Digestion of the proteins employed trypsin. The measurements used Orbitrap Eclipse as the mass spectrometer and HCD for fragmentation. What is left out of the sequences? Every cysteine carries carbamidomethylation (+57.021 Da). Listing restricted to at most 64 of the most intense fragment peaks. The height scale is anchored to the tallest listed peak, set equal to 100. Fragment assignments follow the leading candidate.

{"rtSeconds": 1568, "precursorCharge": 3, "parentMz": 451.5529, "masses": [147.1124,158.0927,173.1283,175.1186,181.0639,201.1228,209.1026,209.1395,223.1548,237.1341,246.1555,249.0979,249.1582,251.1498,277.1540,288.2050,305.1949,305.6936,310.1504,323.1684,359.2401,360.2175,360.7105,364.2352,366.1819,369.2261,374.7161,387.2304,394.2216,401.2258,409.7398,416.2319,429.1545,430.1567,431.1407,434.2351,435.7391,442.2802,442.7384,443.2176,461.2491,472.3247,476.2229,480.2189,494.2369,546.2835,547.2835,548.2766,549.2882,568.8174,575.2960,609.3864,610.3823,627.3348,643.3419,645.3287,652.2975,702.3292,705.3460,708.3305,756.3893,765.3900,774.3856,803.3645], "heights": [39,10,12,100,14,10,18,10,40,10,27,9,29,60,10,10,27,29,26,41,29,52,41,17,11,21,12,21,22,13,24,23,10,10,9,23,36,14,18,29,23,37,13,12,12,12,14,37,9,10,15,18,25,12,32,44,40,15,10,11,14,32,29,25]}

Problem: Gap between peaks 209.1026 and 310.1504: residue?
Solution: The separation is 101.0478, consistent with threonine (T) at residue mass 101.0477.

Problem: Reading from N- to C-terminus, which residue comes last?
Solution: Arginine, i.e. R.

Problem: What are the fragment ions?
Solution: y1-NH3 (158.0927), y1 (175.1186), b2 (209.1026), y2 (246.1555), b3 (310.1504), y6^2 (323.1684), y4 (461.2491), b5-H2O (476.2229), b5 (494.2369), y5 (548.2766), b6-H2O (575.2960), y6 (645.3287), b7 (708.3305)

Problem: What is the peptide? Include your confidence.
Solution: {"AHTPSVDPSSQAR": "99%"}